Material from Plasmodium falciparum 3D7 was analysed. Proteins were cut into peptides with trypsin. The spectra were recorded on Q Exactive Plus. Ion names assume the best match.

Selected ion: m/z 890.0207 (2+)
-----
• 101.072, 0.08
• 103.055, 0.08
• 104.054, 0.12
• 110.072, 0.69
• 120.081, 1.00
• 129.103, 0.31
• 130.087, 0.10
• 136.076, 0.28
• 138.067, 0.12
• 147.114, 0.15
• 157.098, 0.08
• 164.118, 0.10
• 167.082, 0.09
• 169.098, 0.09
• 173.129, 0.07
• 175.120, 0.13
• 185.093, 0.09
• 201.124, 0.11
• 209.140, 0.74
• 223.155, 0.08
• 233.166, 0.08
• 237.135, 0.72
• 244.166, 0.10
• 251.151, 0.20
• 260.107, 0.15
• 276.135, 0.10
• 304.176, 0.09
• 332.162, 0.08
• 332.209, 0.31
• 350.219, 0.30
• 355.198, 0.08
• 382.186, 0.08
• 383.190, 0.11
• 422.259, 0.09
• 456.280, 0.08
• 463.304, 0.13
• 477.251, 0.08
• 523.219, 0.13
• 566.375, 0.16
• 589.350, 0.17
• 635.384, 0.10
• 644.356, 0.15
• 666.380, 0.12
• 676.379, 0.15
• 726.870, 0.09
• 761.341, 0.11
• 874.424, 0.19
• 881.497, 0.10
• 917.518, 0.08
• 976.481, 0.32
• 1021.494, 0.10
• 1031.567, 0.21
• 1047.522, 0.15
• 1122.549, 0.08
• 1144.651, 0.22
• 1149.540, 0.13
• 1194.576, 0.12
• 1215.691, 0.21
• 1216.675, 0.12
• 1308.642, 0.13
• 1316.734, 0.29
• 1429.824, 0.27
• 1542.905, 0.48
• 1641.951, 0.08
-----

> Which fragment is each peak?
- 175.12: y1 +R
- 589.35: y5
- 676.38: y6 +S
- 917.52: y8 +QL
- 1031.57: y9 +N
- 1144.65: y10 +L
- 1215.69: y11 +A
- 1316.73: y12 +T
- 1429.82: y13 +L
- 1542.91: y14 +I
- 237.14: b2 +HV
- 350.22: b3 +I
- 463.30: b4 +L
- 635.38: b6 +TA
- 332.21: b3-H2O
- 209.14: a2
- 157.10: int. SP-CO
- 167.08: int. SP-H2O
- 173.13: int. LS-CO
- 185.09: int. SP
- 201.12: int. LS
- 355.20: int. LSPG
- 101.07: Imm-Q
- 110.07: Imm-H
- 120.08: Imm-F

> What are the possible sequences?
HVILTALNQLSPGFIR, near certain